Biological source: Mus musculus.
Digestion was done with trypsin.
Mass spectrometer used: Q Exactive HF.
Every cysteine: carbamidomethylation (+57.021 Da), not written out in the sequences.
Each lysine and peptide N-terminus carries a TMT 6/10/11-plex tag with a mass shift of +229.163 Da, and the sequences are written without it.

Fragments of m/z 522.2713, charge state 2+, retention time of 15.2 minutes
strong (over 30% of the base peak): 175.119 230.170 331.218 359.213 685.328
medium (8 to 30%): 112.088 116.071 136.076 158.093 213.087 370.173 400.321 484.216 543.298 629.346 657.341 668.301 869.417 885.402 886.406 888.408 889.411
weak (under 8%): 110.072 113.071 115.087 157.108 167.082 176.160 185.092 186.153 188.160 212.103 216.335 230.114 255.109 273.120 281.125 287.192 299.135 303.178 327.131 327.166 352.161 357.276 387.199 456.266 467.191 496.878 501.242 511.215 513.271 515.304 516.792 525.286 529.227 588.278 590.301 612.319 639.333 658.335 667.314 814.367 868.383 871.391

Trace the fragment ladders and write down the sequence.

Charge 2+ and m/z 522.2713 put the neutral mass of the precursor at 1042.528 Da.

y series | from C-terminus | start H2O + H+ (19.018):
y1 175.119: +156.101 = R
y3 387.199: +212.080 = a mass that would fit D + P
y4 501.242: +114.043 = N
y5 588.278: +87.036 = S
y6 685.328: +97.050 = P
How far from the last y ion to MH+? 358.21 = E with the terminal +229.16

b-ion ladder, read starting at the N-terminus, from a single proton (1.007):
b1 359.213: +358.206 = E with the terminal +229.16
b2 456.266: +97.053 = P
b3 543.298: +87.032 = S
b4 657.341: +114.043 = N
b6 869.417: +212.076 = a mass that would fit D + P
Subtract the last b ion from the whole peptide (MH+, less water): 156.11 = R

These singly charged ions give only part of the sequence: EPSN[212.076]R.

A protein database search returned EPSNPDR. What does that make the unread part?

PD weighs 212.080, for the gap of 212.076.
Whole peptide: calculated 1042.525 Da, measured 1042.528.

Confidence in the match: confident, 99%
Marked peaks:
- immonium R-NH3, 112.088
- y1-H2O, 157.108
- y1-NH3, 158.093
- internal PS-H2O, 167.082
- y1, 175.119
- internal PS, 185.092
- internal NP, 212.103
- internal PD, 213.087
- intact tag, 230.170
- y2-NH3, 273.120
- internal PSN-H2O, 281.125
- internal PSN, 299.135
- internal NPD, 327.131
- a1, 331.218
- b1, 359.213
- y3-NH3, 370.173
- y3, 387.199
- b2, 456.266
- y4-NH3, 484.216
- y4, 501.242
- internal PSNPD, 511.215
- a3, 515.304
- b3-H2O, 525.286
- b3, 543.298
- y5, 588.278
- a4, 629.346
- b4-H2O, 639.333
- b4, 657.341
- y6-H2O, 667.314
- y6-NH3, 668.301
- y6, 685.328
- b6, 869.417